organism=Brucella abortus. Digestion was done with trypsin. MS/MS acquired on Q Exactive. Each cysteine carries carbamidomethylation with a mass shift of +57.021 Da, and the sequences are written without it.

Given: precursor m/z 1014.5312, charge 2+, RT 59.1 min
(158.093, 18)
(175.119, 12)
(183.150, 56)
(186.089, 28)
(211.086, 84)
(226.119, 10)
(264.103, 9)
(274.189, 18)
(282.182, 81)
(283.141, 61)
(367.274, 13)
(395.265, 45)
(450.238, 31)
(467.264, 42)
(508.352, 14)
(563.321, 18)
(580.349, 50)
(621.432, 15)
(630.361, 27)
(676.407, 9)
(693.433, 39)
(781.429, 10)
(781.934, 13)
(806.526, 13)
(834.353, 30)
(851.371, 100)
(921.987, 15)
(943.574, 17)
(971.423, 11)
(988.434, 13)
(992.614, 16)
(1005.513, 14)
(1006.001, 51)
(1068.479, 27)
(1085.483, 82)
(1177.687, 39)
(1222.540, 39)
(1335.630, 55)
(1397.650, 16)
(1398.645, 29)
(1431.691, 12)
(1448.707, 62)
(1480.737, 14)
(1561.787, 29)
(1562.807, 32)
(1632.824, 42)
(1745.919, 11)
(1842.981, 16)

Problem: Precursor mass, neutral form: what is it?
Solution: 2027.048 Da, where the mass equals 2 times (m/z − 1.00728).

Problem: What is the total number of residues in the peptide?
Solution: The peptide has 19 residues.

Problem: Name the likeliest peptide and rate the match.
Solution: NAPIALILHPHPQFGGTMN, near certain

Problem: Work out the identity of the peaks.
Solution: y(2) 264.103, y(8) 851.371, y(9) 988.434, y(10) 1085.483, y(11) 1222.540, y(12) 1335.630, y(13) 1448.707, y(14) 1561.787, y(15) 1632.824, y(16) 1745.919, y(17) 1842.981, y(17)^2 921.987, b(2) 186.089, b(3) 283.141, b(5) 467.264, b(6) 580.349, b(7) 693.433, b(8) 806.526, b(9) 943.574, b(11) 1177.687, y(8)-17 834.353, y(9)-17 971.423, y(13)-17 1431.691, b(5)-17 450.238, b(6)-17 563.321, b(7)-17 676.407, a(2) 158.093, precursor-18^2 1005.513, precursor-17^2 1006.001, int. PQ 226.119, int. API 282.182, int. PIAL 395.265, int. PIALI 508.352, int. PIALIL 621.432